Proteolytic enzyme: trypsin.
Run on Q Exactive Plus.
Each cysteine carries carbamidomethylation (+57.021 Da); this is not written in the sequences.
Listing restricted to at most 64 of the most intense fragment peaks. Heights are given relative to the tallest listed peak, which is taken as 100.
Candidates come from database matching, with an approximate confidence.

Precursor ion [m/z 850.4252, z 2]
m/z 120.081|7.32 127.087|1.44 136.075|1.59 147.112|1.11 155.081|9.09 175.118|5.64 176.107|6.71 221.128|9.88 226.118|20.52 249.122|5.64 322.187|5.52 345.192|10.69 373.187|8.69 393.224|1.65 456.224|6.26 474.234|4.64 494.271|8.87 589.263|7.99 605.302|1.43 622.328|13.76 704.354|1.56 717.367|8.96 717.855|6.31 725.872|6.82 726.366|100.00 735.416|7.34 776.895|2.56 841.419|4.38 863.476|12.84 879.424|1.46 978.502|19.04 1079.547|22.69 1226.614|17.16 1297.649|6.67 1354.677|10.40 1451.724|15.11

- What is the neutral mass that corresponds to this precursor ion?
  1698.836 Da, from (m/z − 1.00728) × 2.

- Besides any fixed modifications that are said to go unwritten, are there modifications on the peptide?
  Yes, the following: deamidation on N8.

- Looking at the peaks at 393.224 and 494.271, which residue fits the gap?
  The gap is 101.047, which matches threonine (T), residue mass 101.048.

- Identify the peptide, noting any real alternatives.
  FTPGAFTN(+0.98)QIQTAFR (near certain, 99%)

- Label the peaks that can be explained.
  y1 (175.118), y2 (322.187), y3 (393.224), y4 (494.271), y5 (622.328), y6 (735.416), y7 (863.476), y8 (978.502), y9 (1079.547), y10 (1226.614), y11 (1297.649), y12 (1354.677), y13 (1451.724), y13++ (726.366), y14++ (776.895), b2 (249.122), b5 (474.234), y5-NH3 (605.302), y13-H2O++ (717.367), y13-NH3++ (717.855), b5-H2O (456.224), a2 (221.128), p-H2O++ (841.419), internal-PG-CO (127.087), internal-PG (155.081), internal-PGA (226.118), internal-PGAF (373.187), internal-PGAFTN(+0.98) (589.263), imm. F (120.081)

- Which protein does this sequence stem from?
  Small ribosomal subunit protein uS2 (NEZAVI_LOCUS2155, A0A9P0H343), residues 103 to 117.

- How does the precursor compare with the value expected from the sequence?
  Error in ppm: -0.4 (calculated m/z 850.4256).